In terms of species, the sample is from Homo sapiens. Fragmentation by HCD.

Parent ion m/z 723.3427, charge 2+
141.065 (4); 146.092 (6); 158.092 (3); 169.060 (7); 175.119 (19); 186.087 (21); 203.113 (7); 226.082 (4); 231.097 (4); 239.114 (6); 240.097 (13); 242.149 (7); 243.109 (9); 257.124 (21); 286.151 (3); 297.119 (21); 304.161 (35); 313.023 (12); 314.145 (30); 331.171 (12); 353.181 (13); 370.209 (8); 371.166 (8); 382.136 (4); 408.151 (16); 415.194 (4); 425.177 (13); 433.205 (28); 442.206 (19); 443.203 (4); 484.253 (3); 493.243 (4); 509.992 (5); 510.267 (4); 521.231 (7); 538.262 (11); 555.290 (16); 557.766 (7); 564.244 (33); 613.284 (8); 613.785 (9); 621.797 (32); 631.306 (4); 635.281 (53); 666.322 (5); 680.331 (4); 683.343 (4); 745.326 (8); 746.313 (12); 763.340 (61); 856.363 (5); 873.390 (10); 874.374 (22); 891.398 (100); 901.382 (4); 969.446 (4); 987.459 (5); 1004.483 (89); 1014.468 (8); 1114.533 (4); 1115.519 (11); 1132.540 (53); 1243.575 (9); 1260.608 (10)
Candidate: ANQQLQQAMEER
P(correct): 99%
Calculated mass: 1444.6729 Da
Error: -1.4 ppm
Backbone bonds with an ion: 10 of 11
From protein: Golgin subfamily A member 2 (GOLGA2, Q08379)
Taxon: Homo sapiens
Order taken from the database: A1-N2
Peaks accounted for: a2 158.092, b2-NH3 169.060, y1 175.119, b2 186.087, int QL 242.149, int NQ 243.109, int QQ 257.124, a3 286.151, b3-NH3 297.119, y2 304.161, b3 314.145, int QQL 370.209, int NQQ 371.166, y3-H2O 415.194, b4-NH3 425.177, y3 433.205, b4 442.206, int NQQL 484.253, b5-NH3 538.262, b5 555.290, y9-H2O²⁺ 557.766, y4 564.244, y10-H2O²⁺ 621.797, y5 635.281, b6-NH3 666.322, b6 683.343, y6-H2O 745.326, y6-NH3 746.313, y6 763.340, y7-H2O 873.390, y7-NH3 874.374, y7 891.398, y8-NH3 987.459, y8 1004.483, y9-H2O 1114.533, y9-NH3 1115.519, y9 1132.540, y10-NH3 1243.575, y10 1260.608